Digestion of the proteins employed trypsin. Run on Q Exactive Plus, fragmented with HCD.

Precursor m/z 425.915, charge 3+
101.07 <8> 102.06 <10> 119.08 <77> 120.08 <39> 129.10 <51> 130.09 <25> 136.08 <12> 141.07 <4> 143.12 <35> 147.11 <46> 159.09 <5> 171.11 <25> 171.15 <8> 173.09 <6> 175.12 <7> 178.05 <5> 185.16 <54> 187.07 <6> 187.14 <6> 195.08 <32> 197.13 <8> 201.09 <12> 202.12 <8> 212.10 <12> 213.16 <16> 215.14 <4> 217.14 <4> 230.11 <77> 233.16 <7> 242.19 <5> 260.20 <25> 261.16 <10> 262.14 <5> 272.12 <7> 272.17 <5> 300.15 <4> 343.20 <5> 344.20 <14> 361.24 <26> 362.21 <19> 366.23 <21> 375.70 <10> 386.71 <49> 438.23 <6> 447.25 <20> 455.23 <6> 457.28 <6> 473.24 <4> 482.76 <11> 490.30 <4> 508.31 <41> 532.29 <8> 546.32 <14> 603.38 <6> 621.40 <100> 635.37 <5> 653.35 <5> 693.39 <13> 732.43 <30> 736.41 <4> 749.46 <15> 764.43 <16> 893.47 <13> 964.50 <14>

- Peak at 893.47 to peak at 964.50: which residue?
  Spacing 71.03 -> alanine (A), residue mass 71.04.

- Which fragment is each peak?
  147.11 [y1], 262.14 [y2], 447.25 [y4], 546.32 [y5], 693.39 [y6], 764.43 [y7], 893.47 [y8], 964.50 [y9], 482.76 [y9^2+], 532.29 [y10^2+], 213.16 [b2], 129.10 [y1-H2O], 130.09 [y1-NH3], 438.23 [y8-H2O^2+], 185.16 [a2], 272.12 [int. AEA], 300.15 [int. VAE], 102.06 [imm E], 120.08 [imm F]

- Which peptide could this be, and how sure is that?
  {"LVVAEAFVGKDK": "almost certain"}
Apparently also in the isolation window: TQIFTLK [z=2] - 230.11 [b2], 260.20 [y2], 343.20 [b3], 361.24 [y3], 508.31 [y4], 621.40 [y5], 749.46 [y6]